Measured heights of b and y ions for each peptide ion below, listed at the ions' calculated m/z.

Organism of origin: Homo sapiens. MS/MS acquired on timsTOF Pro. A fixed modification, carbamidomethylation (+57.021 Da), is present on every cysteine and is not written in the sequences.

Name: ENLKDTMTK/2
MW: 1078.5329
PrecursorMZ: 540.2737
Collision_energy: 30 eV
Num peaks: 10
357.18 518 b3
379.20 939 y3
480.25 283 y4
595.28 361 y5
600.30 265 b5
701.35 313 b6
723.37 770 y6
832.39 391 b7
836.45 999 y7
933.43 193 b8

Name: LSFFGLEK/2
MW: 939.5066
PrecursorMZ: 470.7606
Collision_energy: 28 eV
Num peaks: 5
276.16 258 y2
348.19 314 b3
446.26 999 y4
593.33 445 y5
665.37 45 b6

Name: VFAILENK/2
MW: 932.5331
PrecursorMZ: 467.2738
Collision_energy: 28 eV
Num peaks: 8
247.14 256 b2
261.16 560 y2
318.18 581 b3
390.20 276 y3
503.28 406 y4
616.37 540 y5
687.40 999 y6
834.47 366 y7

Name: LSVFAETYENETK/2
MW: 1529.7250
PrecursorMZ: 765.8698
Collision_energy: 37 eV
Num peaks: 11
377.20 297 y3
491.25 363 y4
518.30 369 b5
620.29 392 y5
748.39 999 b7
783.35 850 y6
884.40 59 y7
1013.44 387 y8
1084.48 399 y9
1231.55 458 y10
1330.62 220 y11

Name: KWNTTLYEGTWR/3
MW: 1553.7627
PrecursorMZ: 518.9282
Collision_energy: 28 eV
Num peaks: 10
429.22 652 b3
462.25 897 y3
519.27 999 y4
530.27 435 b4
631.32 571 b5
648.31 972 y5
744.40 816 b6
811.37 408 y6
907.47 394 b7
924.46 550 y7

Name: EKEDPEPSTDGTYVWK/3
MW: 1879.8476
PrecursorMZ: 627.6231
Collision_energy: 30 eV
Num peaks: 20
333.19 766 y2
387.19 607 b3
432.26 358 y3
485.24 233 y8++
502.21 403 b4
577.28 585 y10++
595.32 653 y4
599.27 375 b5
696.37 954 y5
725.30 307 b13++
728.31 738 b6
753.39 999 y6
825.36 329 b7
868.42 630 y7
876.41 426 y15++
912.39 290 b8
969.47 454 y8
1056.50 386 y9
1153.55 443 y10
1185.49 641 b11

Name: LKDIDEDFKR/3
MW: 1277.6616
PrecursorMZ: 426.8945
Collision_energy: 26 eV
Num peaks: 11
303.21 999 y2
347.68 959 y5++
450.28 741 y3
519.25 524 y8++
565.31 524 y4
583.30 926 y9++
585.32 669 b5
694.35 741 y5
809.38 677 y6
922.46 596 y7
1037.49 443 y8